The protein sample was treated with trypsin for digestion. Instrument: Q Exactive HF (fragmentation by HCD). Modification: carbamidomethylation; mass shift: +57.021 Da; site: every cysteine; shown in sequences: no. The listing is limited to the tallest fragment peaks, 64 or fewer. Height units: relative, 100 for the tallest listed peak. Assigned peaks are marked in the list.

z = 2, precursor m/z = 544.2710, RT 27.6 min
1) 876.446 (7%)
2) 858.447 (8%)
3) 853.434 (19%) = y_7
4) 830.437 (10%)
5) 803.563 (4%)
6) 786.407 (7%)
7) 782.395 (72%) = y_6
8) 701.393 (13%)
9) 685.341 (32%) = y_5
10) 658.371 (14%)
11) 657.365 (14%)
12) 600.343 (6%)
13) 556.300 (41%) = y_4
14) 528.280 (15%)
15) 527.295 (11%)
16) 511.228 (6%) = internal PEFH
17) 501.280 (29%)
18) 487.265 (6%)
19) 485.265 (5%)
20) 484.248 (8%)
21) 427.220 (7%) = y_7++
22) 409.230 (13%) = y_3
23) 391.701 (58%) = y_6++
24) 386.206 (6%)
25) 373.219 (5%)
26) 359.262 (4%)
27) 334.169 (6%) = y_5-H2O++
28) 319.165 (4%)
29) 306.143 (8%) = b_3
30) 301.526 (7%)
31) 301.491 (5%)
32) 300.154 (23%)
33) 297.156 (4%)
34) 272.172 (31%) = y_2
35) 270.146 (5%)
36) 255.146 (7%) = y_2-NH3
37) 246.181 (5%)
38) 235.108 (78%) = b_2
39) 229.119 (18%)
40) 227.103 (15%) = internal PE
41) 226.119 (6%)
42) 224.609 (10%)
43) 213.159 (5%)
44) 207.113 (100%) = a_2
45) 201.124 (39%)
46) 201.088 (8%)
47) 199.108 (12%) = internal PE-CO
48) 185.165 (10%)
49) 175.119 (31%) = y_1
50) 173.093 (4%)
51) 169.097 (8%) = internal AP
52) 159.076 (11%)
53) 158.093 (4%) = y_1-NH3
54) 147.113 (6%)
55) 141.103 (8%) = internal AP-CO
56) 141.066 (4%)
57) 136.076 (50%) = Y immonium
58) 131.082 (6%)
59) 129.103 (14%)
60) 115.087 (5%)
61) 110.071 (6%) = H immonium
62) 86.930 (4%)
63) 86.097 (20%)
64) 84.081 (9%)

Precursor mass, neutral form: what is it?
A neutral mass of 1086.527 Da follows from (m/z − 1.00728) × 2.

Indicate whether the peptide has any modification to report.
No.

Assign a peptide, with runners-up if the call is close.
AYAPEFHPR
Est. probability: 99%

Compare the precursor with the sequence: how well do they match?
The theoretical value, m/z 544.2696, yields a relative error of +2.5 ppm.

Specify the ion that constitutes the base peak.
The peak at m/z 207.113 is assigned to a_2, which represents the first 2 residues (AY), charge 1+, minus CO.

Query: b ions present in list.
b2 and b3.